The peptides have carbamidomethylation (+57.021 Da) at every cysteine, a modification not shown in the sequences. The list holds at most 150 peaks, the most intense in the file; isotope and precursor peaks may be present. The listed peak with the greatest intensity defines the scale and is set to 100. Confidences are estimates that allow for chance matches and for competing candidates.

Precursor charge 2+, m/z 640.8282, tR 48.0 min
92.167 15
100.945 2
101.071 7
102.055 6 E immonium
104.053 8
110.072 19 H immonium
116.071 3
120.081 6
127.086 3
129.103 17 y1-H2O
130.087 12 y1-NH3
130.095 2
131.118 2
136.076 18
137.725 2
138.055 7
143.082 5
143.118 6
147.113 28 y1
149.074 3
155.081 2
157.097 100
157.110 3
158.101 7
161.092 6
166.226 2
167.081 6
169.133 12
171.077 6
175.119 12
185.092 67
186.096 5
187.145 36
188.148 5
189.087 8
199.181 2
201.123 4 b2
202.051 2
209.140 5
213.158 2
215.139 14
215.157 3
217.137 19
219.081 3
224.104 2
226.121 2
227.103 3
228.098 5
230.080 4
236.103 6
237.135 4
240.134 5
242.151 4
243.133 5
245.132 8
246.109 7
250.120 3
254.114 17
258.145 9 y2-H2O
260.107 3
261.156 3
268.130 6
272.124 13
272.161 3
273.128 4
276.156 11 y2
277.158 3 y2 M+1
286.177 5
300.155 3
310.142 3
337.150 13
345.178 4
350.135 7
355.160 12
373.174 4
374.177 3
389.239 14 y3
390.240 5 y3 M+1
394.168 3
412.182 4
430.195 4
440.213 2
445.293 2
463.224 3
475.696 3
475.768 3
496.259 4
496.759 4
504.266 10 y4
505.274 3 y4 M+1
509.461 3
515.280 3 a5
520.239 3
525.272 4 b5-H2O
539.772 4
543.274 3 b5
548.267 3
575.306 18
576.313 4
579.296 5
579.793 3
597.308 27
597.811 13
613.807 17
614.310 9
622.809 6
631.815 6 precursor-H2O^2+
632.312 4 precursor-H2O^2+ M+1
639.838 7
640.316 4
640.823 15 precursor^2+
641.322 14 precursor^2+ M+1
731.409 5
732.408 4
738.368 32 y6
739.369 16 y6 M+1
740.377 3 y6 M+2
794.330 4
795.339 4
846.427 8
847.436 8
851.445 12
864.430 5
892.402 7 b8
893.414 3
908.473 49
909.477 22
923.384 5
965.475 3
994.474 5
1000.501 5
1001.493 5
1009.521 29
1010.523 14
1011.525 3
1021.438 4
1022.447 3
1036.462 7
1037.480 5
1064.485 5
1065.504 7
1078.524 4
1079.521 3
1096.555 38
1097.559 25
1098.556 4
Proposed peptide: TVNLDPHDLEK (very strong)
Chemical formula: C55H89N15O20
Monoisotopic mass: 1279.6408 Da
Bonds covered: 6 of 10
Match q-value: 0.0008
Organism: Mus musculus

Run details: The sample under study is from Mus musculus. The sample: material: brain tryptic digest; dose: 100 ng peptide injected. Protein cleavage by trypsin. These are HCD spectra acquired on Q Exactive.